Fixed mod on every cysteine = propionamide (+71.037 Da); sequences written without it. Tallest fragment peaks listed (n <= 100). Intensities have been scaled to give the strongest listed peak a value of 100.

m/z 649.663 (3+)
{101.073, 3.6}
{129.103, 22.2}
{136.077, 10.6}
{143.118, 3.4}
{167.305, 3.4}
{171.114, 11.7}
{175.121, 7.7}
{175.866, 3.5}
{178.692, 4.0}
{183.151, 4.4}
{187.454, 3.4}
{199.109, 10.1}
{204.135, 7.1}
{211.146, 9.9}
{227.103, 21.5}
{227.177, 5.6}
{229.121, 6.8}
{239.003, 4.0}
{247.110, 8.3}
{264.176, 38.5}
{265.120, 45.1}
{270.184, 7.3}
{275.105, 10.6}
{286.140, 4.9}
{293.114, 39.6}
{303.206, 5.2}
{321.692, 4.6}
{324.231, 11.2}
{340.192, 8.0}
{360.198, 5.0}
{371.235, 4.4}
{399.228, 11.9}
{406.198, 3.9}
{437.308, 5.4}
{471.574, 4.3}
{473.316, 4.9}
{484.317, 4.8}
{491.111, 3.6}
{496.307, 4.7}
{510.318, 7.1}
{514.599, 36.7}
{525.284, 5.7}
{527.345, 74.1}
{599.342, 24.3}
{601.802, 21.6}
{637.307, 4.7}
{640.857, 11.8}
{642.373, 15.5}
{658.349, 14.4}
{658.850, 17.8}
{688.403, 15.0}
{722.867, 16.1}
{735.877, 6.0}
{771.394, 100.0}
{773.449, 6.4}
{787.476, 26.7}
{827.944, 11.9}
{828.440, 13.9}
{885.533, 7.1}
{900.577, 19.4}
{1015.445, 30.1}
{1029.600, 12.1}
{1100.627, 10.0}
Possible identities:
#1 EYLPEISCALDDPRVR (prob. 99%)
Chemical formula: C84H135N23O28S
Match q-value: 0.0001
From protein: Polyamine aminopropyltransferase (speE, A0A1M6L4E5)
Protein positions: 117-132
Observed mass: 1945.967 Da
Residues whose order the peaks leave open: E1-Y2, S7-D11, P13-V15
Peaks accounted for: Imm-Y at 136.08 | y1 at 175.12 | internal LP-CO at 183.15 | internal PE-CO at 199.11 | internal LP at 211.15 | internal PE at 227.10 | internal LD at 229.12 | y4^2 at 264.18 | a2 at 265.12 | b2-H2O at 275.11 | b2 at 293.11 | y5^2 at 321.69 | internal LPE at 340.19 | b3 at 406.20 | y4-NH3 at 510.32 | y13^3 at 514.60 | y4 at 527.35 | y10^2 at 601.80 | y5 at 642.37 | y11^2 at 658.35 | y11^2 13C at 658.85 | y12^2 at 722.87 | y13^2 at 771.39 | y14^2 at 827.94 | y14^2 13C at 828.44
Probably mixed in: LGVEIVTNAVVGK (2+), giving b2 at 171.11 | y2 at 204.14 | b3 at 270.18 | y3 at 303.21 | b4 at 399.23 | y7 at 688.40 | y8 at 787.48 | y10 at 1029.60

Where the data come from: Biological source: Desulfofundulus sp. TPOSR. The sample: strain: TPOSR (DSM 110707); genome: GCF_011393055.1; material: cells; treatment: lactate (20 mM) as electron donor; time: mid-exponential phase. Enzymatic digestion was performed using trypsin. The spectra come from Orbitrap Exploris 480, and fragmentation was by HCD.